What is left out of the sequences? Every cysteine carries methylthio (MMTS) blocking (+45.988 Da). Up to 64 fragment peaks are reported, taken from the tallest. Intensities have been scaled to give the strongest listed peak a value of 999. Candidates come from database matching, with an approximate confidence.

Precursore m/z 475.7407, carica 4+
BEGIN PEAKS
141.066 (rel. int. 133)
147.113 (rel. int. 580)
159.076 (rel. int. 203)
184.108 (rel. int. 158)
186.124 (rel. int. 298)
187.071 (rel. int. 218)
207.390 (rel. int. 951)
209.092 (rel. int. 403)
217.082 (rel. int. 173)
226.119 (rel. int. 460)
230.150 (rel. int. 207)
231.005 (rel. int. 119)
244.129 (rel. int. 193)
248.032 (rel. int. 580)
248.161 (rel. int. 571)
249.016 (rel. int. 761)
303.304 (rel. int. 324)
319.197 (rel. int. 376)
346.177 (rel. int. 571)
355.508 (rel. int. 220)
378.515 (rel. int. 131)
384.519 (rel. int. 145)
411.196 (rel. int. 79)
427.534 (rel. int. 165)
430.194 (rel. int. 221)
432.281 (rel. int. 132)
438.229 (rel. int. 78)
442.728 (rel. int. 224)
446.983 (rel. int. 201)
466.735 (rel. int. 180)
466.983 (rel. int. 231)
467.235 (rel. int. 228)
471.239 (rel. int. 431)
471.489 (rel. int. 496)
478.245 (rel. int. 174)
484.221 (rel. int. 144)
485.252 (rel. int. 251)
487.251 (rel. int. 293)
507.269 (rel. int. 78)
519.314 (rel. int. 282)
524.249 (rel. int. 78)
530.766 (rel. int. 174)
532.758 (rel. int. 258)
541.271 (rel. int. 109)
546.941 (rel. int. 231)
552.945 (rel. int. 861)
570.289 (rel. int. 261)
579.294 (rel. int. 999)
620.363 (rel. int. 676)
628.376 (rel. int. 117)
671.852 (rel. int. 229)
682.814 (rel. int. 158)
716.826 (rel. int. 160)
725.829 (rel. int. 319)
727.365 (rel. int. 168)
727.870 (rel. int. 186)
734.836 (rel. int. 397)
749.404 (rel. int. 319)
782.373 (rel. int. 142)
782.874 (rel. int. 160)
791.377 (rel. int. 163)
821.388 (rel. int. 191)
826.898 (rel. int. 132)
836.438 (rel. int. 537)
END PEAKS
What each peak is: 579.294 -> y11++; 552.945 -> y16+++; 620.363 -> y6; 147.113 -> y1; 248.161 -> y2; 836.438 -> y8; 471.489 -> precursor-H2O++++ iso1; 226.119 -> b2-H2O; 471.239 -> precursor-H2O++++; 734.836 -> b14++; 319.197 -> y3; 725.829 -> b14-H2O++; 749.404 -> y7; 186.124 -> internal-KG; 487.251 -> y9++; 519.314 -> y5; 570.289 -> y11-H2O++; 532.758 -> b10++; 671.852 -> y13++; 430.194 -> b4; 355.508 -> b10+++; 187.071 -> internal-GE; 230.150 -> y2-H2O; 159.076 -> internal-GE-CO; 446.983 -> y17++++; 244.129 -> b2; 727.870 -> y14-NH3++ iso1; 478.245 -> y9-H2O++; 530.766 -> y10++; 217.082 -> internal-SE; 727.365 -> y14-NH3++; 427.534 -> b12+++; 791.377 -> b15++; 782.874 -> b15-H2O++ iso1; 682.814 -> b13-NH3++; 384.519 -> b11+++; 782.373 -> b15-H2O++; 432.281 -> y4; 826.898 -> b16++; 524.249 -> b10-NH3++
ID: DKGEQGKPSHSETSLATK
Estimated probability: 99%
Mods: none; Chemical formula: C78H130N24O31; Theoretical neutral mass: 1898.9334 Da; Mass error: +0.2 ppm; Share of listed intensity explained: 66%; Cleavages seen: 15 of 17; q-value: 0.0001; From protein: Nuclear speckle splicing regulatory protein 1 (Nsrp1, Q5NCR9); Protein positions: 466-483; Protein's organism: Mus musculus

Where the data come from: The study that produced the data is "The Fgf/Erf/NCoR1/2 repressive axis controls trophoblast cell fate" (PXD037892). Sample organism: Mus musculus. Sample conditions: strain: TSGFP trophoblast stem cell line; material: trophoblast stem cells; genotype: Tbl1x-3xFlag overexpression; treatment: PD0325901; dose: 3 µM; extract: anti-FLAG co-immunoprecipitation of nuclear extract, on-bead digest; method: Q Exactive HF. Protease for the digest: trypsin. Method used for fragmentation: HCD.